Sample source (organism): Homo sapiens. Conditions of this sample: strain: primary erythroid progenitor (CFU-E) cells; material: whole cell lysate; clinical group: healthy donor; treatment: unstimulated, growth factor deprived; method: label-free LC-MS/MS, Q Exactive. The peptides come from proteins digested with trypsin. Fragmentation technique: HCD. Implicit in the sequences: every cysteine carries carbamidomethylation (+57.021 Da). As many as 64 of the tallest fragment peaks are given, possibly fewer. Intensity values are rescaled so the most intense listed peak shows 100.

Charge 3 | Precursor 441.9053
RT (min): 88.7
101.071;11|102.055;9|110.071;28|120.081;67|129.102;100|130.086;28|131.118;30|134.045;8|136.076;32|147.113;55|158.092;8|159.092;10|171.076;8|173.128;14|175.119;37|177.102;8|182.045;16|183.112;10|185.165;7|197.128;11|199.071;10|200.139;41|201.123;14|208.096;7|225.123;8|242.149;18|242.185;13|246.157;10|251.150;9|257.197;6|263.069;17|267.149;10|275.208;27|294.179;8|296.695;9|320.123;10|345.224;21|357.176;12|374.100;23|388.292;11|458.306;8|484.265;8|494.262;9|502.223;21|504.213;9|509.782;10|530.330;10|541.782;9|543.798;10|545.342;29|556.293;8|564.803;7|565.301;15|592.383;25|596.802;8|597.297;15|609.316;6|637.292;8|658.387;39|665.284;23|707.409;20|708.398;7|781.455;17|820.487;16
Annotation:
147.11 y1
275.21 y2
388.29 y3
592.38 y5
296.70 y5(2+)
707.41 y6
820.49 y7
484.27 y8(2+)
541.78 y9(2+)
242.15 b2
357.18 b3
504.21 b4
129.10 y1-H2O
130.09 y1-NH3
257.20 y2-H2O
509.78 y9-CH4SO(2+)
596.80 y10-H2O(2+)
597.30 y10-NH3(2+)
225.12 b2-NH3
320.12 int. DGF
101.07 immonium Q
120.08 immonium F
Best hit: LQDM(ox)LDGFIKK - 0.99
PTMs: oxidation on M4
Precursor mass error: +2.8 ppm
Explained intensity: 43%
Bond coverage: 8 of 10
Protein match: Eukaryotic translation initiation factor 5 (EIF5, P55010)
Position in protein: 85-95
Protein's organism: Homo sapiens
Observed mass: 1322.694 Da